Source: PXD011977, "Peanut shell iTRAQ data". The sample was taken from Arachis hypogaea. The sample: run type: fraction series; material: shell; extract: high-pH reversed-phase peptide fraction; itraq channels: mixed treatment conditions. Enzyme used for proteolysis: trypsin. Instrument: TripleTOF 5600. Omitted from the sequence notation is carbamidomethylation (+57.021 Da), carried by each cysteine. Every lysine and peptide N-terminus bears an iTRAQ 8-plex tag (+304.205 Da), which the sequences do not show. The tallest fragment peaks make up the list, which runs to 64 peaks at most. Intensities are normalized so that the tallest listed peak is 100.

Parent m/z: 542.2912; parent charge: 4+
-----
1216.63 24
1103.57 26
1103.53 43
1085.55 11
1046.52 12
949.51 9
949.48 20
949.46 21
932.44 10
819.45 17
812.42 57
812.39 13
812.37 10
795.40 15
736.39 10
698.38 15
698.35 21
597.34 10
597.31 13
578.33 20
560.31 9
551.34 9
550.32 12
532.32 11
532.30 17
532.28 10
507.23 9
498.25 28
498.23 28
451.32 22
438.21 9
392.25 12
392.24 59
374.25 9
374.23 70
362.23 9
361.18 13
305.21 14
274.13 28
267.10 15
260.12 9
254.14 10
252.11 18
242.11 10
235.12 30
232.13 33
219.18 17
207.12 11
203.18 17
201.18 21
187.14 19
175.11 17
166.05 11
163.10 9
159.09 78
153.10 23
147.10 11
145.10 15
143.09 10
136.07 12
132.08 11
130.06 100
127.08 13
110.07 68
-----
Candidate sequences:
#1 SWTGTIIGPHNTVHEGR (99%)
Modified residues: only the fixed ones
Mass error: +3.3 ppm
Backbone bonds with an ion: 12 of 16
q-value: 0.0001
Species: Arachis hypogaea
Order not fixed by the main ion series: T3-G4, T5-I6, E15-R17
Peak annotations:
260.12  int TGT
305.21  cleaved tag
361.18  y3
392.24  b1
498.25  y4
550.32  a2
560.31  b2-H2O
578.33  b2
597.31  y5
698.35  y6
736.39  b4
812.39  y7
932.44  y8-NH3
949.46  y8
1046.52  y9
1103.53  y10
1216.63  y11